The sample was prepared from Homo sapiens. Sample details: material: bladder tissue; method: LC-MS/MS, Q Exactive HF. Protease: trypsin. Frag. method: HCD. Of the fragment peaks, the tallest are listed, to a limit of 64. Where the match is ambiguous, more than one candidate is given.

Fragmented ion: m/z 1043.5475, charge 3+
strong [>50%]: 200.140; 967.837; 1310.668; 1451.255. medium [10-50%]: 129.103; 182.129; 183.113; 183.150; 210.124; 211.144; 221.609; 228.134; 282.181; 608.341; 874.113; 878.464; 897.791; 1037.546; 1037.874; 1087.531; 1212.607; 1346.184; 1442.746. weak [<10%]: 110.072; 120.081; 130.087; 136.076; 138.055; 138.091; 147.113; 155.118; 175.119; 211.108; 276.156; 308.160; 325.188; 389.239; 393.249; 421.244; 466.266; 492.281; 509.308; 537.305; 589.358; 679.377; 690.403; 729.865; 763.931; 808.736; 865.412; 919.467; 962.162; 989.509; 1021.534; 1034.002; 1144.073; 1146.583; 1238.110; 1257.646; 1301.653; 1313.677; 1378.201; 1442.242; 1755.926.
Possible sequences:
1. QVPIAPVHLSSEDGGDRLSTHELTSLLEK - firm, 99%
Modified residues: none
Molecular formula: C135H222N38O47
Error: +1.8 ppm
Bonds covered: 14 of 28
Protein's organism: Homo sapiens
Order not fixed by the main ion series: Q1-V2, P6-V7, S10-D13, G14-D16, R17-L23, S25-L26
Ions assigned:
y27+++	967.837
a2+	200.140
y27++	1451.255
y24++	1310.668
parent-NH3+++	1037.874
b2+	228.134
PIA internal	282.181
y25++	1346.184
PI-CO internal	183.150
PI internal	211.144
y16++	878.464
b2-H2O+	210.124
y20++	1087.531
y1-H2O+	129.103
parent-H2O+++	1037.546
y27-NH3++	1442.746
y22++	1212.607
y1+	147.113
y21++	1144.073
immonium H	110.072
y3+	389.239
y2+	276.156
y1-NH3+	130.087
b4-NH3+	421.244
y5+	589.358
b3-NH3+	308.160
y27-H2O++	1442.242
y13++	763.931
b5+	509.308
b3+	325.188
y24-H2O++	1301.653
y16+	1755.926
y6+	690.403
b2-NH3+	211.108
b5-NH3+	492.281